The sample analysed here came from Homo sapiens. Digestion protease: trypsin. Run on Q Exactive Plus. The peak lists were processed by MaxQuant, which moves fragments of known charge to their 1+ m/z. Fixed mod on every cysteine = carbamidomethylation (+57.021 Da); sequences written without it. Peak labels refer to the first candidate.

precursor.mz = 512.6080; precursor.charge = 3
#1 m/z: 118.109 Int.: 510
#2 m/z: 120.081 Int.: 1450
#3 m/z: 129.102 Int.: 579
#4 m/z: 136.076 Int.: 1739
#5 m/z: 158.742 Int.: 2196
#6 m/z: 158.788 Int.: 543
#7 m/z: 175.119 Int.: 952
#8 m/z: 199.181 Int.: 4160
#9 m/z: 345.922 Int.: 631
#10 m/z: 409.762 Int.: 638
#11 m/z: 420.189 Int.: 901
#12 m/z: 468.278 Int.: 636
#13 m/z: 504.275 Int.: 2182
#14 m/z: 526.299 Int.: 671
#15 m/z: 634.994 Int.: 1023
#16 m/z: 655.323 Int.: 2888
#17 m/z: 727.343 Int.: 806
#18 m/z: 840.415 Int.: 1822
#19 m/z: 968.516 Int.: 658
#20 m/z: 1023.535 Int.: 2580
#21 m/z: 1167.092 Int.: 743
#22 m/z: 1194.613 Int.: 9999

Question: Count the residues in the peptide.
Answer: 12 residues long.

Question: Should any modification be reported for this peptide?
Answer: No, none.

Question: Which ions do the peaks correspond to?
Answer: y1 at 175.119 | y5 at 727.343 | y6 at 840.415 | y7 at 968.516 | y9 at 1194.613 | y10^2 at 655.323 | a2 at 199.181 | int(PEKL) at 468.278 | immonium F at 120.081

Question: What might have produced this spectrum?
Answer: ILDPEKLFFEER - very strong, 99%

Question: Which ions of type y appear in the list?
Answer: y1, y5, y6, y7, y9 and y10.